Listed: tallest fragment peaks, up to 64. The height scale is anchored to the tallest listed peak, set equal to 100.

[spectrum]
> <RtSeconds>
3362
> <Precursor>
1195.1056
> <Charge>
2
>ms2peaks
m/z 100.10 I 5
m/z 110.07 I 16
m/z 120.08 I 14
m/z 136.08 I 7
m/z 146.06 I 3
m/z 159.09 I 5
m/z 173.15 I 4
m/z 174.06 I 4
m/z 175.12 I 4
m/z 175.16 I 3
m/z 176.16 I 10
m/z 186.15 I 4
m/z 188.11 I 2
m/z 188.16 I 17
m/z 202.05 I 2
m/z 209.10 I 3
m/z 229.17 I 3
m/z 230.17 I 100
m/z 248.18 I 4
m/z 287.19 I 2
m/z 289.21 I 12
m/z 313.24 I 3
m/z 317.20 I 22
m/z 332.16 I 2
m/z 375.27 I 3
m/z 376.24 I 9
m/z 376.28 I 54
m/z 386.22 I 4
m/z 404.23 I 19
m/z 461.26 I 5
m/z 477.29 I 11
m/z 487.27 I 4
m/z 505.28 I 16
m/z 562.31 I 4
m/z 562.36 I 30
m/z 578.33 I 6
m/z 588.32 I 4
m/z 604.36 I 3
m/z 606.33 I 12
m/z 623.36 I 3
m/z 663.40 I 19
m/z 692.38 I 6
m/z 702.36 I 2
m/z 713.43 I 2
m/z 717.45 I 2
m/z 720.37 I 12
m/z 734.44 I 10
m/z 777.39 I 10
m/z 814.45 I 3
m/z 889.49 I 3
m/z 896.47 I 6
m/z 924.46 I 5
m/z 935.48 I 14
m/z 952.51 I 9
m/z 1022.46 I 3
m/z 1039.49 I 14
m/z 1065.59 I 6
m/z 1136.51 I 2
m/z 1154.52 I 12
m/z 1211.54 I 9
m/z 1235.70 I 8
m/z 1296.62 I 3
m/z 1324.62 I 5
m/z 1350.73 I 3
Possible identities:
#1 [+229.1629]-SSTTNGFDDGIIW[+31.9898]ATWK[+229.1629], probability 90%
Mods: a TMT 6/10/11-plex tag on the N-terminus, dioxidation on W13 and a TMT 6/10/11-plex tag on K17 | Matched intensity: 80% | Cleavages seen: 16 of 16 | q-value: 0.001 | Protein match: Fibrinogen gamma chain (Fgg, Q8VCM7) | Order not fixed by the main ion series: none
Peaks accounted for:
- 120.08: F immonium
- 159.09: W immonium
- 230.17: cleaved tag
- 289.21: a1+
- 317.20: b1+
- 332.16: int IW[+31.9898]
- 376.24: a2+
- 376.28: y1+
- 386.22: b2-H2O+
- 404.23: b2+
- 477.29: a3+
- 487.27: b3-H2O+
- 505.28: b3+
- 562.36: y2+
- 578.33: a4+
- 588.32: b4-H2O+
- 606.33: b4+
- 663.40: y3+
- 692.38: a5+
- 702.36: b5-H2O+
- 720.37: b5+
- 734.44: y4+
- 777.39: b6+
- 896.47: a7+
- 924.46: b7+
- 935.48: y5-NH3+
- 952.51: y5+
- 1022.46: b8-NH3+
- 1039.49: b8+
- 1065.59: y6+
- 1136.51: b9-H2O+
- 1154.52: b9+
- 1211.54: b10+
- 1235.70: y8+
- 1296.62: a11+
- 1324.62: b11+
- 1350.73: y9+

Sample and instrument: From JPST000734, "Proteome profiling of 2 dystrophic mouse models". The material is from Mus musculus. The sample: strain: C57BL/6 background; material: tibialis anterior muscle; health: mixed: healthy and Duchenne muscular dystrophy models; multiplexed genotypes: wild type, mdx, mdx52 (3 mice each); fraction: IEF fraction 28. Enzyme used for proteolysis: trypsin. For these measurements the instrument was Q Exactive and fragmentation was done by HCD.